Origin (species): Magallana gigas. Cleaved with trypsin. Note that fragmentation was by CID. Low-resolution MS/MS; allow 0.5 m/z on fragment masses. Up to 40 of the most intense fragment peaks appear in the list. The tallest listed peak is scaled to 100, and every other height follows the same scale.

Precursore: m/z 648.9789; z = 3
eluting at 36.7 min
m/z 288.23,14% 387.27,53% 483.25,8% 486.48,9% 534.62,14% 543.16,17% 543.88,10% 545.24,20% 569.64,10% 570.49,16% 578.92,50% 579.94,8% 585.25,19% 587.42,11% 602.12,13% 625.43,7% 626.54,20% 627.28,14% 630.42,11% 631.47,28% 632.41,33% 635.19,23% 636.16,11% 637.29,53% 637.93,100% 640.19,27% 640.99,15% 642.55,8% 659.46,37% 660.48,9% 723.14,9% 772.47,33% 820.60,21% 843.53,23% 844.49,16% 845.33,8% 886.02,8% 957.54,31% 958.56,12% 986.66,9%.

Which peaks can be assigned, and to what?
288.23 is y2; 545.24 is y4; 659.46 is y5; 772.47 is y6; 843.53 is y7; 957.54 is y8; 602.12 is y10^2; 723.14 is y12^2; 587.42 is b10^2; 886.02 is b15^2; 483.25 is b4-H2O; 820.60 is b14-H2O^2; 660.48 is y5 M+1; 958.56 is y8 M+1

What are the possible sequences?
QEQDKNNMNALNQELR (0.99)